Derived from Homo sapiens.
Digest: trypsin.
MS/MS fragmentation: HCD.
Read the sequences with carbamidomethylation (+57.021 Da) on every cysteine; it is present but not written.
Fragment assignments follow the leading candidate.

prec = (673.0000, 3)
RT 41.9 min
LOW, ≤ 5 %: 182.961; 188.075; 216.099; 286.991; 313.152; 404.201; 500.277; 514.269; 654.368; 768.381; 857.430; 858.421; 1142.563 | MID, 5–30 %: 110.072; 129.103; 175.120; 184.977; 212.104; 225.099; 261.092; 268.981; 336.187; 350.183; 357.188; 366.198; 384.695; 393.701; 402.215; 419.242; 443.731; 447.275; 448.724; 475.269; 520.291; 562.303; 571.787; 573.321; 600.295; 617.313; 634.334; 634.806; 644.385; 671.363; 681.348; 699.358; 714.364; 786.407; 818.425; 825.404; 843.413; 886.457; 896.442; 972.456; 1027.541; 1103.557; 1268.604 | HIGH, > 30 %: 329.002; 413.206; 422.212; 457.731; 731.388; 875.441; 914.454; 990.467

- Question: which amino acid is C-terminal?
  R (arginine).

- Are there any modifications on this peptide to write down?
  Yes. On the peptide: cyclisation to pyroglutamate on the N-terminus.

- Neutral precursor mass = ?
  The m/z less the proton mass (1.00728), all multiplied by 3, is 2015.978 Da.

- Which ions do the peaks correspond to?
  175.120 [y1] | 419.242 [y3] | 520.291 [y4] | 634.334 [y5] | 731.388 [y6] | 366.198 [y6^2+] | 818.425 [y7] | 875.441 [y8] | 990.467 [y9] | 1103.557 [y10] | 475.269 [b4] | 562.303 [b5] | 699.358 [b6] | 350.183 [b6^2+] | 393.701 [b7^2+] | 843.413 [b8] | 422.212 [b8^2+] | 914.454 [b9] | 457.731 [b9^2+] | 1027.541 [b10] | 514.269 [b10^2+] | 1142.563 [b11] | 571.787 [b11^2+] | 600.295 [b12^2+] | 402.215 [y3-17] | 617.313 [y5-17] | 714.364 [y6-17] | 357.188 [y6-18^2+] | 857.430 [y8-18] | 858.421 [y8-17] | 972.456 [y9-18] | 681.348 [b6-18] | 768.381 [b7-18] | 384.695 [b7-18^2+] | 825.404 [b8-18] | 413.206 [b8-18^2+] | 896.442 [b9-18] | 448.724 [b9-18^2+] | 1268.604 [b13-18] | 634.806 [b13-18^2+] | 447.275 [a4] | 671.363 [a6] | 886.457 [a9] | 212.104 [internal-PN] | 216.099 [internal-NT] | 225.099 [internal-HS] | 313.152 [internal-PNT] | 110.072 [imm H]

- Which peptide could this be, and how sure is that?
  [-17.0265]-QLLHSHSGALDGSPNTPFR
Certainty: fairly high